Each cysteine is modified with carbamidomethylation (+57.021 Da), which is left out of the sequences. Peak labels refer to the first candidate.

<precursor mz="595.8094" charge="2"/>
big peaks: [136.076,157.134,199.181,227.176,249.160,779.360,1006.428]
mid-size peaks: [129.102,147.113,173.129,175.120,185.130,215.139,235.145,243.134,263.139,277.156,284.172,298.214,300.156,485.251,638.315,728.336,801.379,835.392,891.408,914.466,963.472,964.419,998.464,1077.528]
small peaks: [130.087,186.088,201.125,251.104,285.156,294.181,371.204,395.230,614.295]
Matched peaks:
147.113 → y1
294.181 → y2
395.230 → y3
638.315 → y5
801.379 → y6
914.466 → y7
1077.528 → y8
277.156 → b2
129.102 → y1-H2O
130.087 → y1-NH3
779.360 → b6-NH3
249.160 → a2
136.076 → Y immonium
Ranked matches:
#1 IYIYDQTFK 0.99
Modifications: none | Share of listed intensity explained: 42% | Bonds covered: 7 of 8 | Observed mass: 1189.604 Da | Peptide ends: one end was not made by the enzyme | Order taken from the database: D5-Q6

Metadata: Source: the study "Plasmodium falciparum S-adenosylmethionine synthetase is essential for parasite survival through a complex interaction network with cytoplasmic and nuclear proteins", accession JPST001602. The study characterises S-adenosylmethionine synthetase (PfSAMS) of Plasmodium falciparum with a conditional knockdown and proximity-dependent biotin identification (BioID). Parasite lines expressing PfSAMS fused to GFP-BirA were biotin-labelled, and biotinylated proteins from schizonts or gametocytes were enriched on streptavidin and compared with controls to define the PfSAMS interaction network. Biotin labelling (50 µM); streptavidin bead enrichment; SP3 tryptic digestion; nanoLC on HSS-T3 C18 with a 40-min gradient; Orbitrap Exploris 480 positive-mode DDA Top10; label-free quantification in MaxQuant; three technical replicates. The proteins underwent trypsin digestion. Frag. method: HCD.